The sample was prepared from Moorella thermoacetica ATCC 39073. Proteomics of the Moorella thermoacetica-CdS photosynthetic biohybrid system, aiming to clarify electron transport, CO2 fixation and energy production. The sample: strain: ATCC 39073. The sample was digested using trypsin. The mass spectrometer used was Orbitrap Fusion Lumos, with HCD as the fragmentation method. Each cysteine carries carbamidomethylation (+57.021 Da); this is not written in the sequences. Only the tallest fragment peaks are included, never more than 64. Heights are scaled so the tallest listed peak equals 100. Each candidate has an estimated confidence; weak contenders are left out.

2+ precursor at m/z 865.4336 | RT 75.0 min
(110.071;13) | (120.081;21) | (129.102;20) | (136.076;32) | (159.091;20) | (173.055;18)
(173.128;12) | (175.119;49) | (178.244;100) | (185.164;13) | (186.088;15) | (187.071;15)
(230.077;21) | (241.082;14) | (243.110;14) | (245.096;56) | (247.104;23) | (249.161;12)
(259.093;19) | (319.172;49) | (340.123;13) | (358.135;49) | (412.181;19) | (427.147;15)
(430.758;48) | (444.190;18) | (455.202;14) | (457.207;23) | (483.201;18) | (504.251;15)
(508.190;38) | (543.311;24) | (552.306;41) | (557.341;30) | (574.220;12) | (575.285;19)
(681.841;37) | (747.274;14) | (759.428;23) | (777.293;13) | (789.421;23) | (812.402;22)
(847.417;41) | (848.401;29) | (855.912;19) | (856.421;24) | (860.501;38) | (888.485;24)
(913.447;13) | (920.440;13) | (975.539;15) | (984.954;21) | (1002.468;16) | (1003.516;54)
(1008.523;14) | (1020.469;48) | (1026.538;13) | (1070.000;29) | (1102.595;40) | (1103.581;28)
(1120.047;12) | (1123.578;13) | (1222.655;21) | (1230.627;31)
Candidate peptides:
1) QANWQVDVTLAAGSNR	near certain
Modifications: none
Chemical formula: C73H116N24O25
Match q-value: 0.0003
Neutral mass: 1728.853 Da
Order not shown by the fragments: Q1-W4, T9-L10, A12-N15
Fragment annotation: 159.091: immonium W | 175.119: y1 | 483.201: b4-NH3 | 504.251: y5 | 575.285: y6 | 789.421: y8 | 856.421: parent-H2O^2+ | 888.485: y9 | 1003.516: y10 | 1102.595: y11 | 1230.627: y12
Likely interfering peptide: DGGQVVAEESFNSGDQDFRPALTR (3+), giving 173.055: b2 | 230.077: b3 | 358.135: b4 | 457.207: b5 | 557.341: y5 | 975.539: y8